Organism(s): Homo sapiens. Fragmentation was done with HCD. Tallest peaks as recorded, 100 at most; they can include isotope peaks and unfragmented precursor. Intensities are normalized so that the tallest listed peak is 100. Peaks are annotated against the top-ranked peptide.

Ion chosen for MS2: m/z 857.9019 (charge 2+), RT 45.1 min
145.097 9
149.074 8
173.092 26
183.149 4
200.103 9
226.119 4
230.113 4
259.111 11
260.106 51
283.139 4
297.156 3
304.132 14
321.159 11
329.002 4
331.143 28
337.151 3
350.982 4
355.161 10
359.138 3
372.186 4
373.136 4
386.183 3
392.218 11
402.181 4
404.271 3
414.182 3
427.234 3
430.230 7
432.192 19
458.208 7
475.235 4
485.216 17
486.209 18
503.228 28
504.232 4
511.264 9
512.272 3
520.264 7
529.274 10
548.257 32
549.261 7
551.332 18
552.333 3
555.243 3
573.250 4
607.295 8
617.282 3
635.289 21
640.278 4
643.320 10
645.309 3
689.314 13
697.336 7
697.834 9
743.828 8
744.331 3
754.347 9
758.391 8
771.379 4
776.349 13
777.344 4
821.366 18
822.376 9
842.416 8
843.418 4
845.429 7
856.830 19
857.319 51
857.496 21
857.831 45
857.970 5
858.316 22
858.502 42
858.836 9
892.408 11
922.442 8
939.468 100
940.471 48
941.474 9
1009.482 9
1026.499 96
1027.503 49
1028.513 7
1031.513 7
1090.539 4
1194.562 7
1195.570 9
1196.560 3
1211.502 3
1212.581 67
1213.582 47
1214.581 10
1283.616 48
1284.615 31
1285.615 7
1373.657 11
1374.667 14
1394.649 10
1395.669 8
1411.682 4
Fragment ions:
145.097	a2+
173.092	b2+
200.103	int(QA)
260.106	int(MQ)
297.156	int(PAQ)
304.132	b3+
331.143	int(AMQ)
386.183	int(QAW)
392.218	y3+
402.181	int(AMQA)
414.182	b4-H2O+
432.192	b4+
475.235	a5+
485.216	b5-H2O+
503.228	b5+
504.232	b5+ M+1
511.264	y4-H2O+
512.272	y4-H2O+ M+1
529.274	y4+
548.257	int(PAQNH)
549.261	int(PAQNH) M+1
643.320	y5+
645.309	int(PAQNHP)
689.314	b6+
697.336	y12-H2O++
697.834	y12-NH3++
754.347	y6-NH3+
771.379	y6+
842.416	y7+
843.418	y7+ M+1
922.442	y8-NH3+
939.468	y8+
940.471	y8+ M+1
941.474	y8+ M+2
1009.482	y9-NH3+
1026.499	y9+
1027.503	y9+ M+1
1028.513	y9+ M+2
1194.562	y10-H2O+
1195.570	y10-H2O+ M+1
1212.581	y10+
1213.582	y10+ M+1
1214.581	y10+ M+2
1283.616	y11+
1284.615	y11+ M+1
1285.615	y11+ M+2
1394.649	y12-NH3+
1411.682	y12+
Candidate: TAMQAWSPAQNHPIY
Assignment confidence: almost certain
Modified residues: none | Molecular formula: C77H111N21O22S | Explained intensity: 63% | Protein match: Protein transport protein Sec31A (SEC31A, O94979) | Position in protein: 9-23 | Organism: Homo sapiens | Precursor neutral mass: 1713.789 Da | Order not fixed by the main ion series: T1-A2, P13-Y15